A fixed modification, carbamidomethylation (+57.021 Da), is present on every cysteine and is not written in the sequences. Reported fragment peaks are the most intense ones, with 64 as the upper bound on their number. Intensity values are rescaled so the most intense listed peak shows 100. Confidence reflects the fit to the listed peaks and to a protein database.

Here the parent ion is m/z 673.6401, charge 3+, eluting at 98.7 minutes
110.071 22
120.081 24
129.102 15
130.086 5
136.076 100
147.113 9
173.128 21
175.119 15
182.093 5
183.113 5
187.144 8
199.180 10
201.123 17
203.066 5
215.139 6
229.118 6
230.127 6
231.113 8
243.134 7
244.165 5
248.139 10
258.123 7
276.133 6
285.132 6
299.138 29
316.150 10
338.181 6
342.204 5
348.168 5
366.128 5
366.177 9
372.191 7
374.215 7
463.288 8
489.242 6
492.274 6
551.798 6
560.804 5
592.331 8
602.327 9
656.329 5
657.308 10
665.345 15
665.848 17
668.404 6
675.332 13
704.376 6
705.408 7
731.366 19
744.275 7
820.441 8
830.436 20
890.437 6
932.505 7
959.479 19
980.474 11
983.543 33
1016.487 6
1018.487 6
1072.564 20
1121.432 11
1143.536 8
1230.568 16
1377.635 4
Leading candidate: YYSDLFSYCDIESTKK
Certainty: confident
Mods: only the fixed ones; Elemental formula: C91H131N19O31S; Calculated monoisotopic mass: 2017.8979 Da; Precursor mass error: +0.3 ppm; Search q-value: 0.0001; Order not shown by the fragments: Y1-L5, S13-K15
Peaks accounted for: Imm-F 120.081, y1-H2O 129.102, y1-NH3 130.086, Imm-Y 136.076, y1 147.113, a2 299.138, internal SDL 316.150, internal YSD 366.128, y4 463.288, y5 592.331, y6 705.408, y7 820.441, y8 980.474, y9 1143.536, y10 1230.568, y11 1377.635
Likely also present: QFLEVELDQAR, 2+, precursor 674.35. Ions: y1 175.119, b2 276.133, y3 374.215, y4 489.242, y5 602.327, y6 731.366, y7 830.436, y8 959.479, y9 1072.564

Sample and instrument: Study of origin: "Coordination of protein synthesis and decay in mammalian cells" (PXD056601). Taxon: Mus musculus. Digestion: trypsin. Fragmentation was carried out by HCD, with Orbitrap Exploris 480 as the instrument.